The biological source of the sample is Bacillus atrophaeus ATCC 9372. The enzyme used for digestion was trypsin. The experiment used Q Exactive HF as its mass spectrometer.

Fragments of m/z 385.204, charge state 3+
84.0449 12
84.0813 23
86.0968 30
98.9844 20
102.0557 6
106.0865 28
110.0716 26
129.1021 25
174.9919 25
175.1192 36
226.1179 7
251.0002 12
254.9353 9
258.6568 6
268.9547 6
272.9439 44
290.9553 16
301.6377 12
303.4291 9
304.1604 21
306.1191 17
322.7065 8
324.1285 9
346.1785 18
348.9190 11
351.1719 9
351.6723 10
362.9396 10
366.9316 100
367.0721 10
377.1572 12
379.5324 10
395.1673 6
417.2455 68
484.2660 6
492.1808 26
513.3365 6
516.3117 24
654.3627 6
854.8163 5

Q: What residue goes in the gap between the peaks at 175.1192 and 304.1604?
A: Measured gap 129.0412 versus residue mass 129.0426: a match to glutamate (E).

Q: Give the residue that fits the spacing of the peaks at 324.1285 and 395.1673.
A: A difference of 71.0388 is observed; it matches alanine (A), residue mass 71.0371.

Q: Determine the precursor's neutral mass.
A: Neutral mass = 3 × (m/z − 1.00728) = 1152.590 Da.

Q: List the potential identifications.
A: EGHADKVIER
Match confidence: 99%
Also possible: none found

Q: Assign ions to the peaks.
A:
mz,ion
84.0449,imm(E-H2O)
84.0813,imm(K-NH3)
86.0968,imm(L/I)
102.0557,a1
110.0716,imm(H)
175.1192,y1
258.6568,y4++
304.1604,y2
306.1191,b3-H2O
322.7065,y5++
324.1285,b3
377.1572,b4-H2O
379.5324,prec-NH3+++
395.1673,b4
417.2455,y3
484.2660,y8++
492.1808,b5-H2O
516.3117,y4

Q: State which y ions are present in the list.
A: y1, y2, y3, y4, y5 and y8.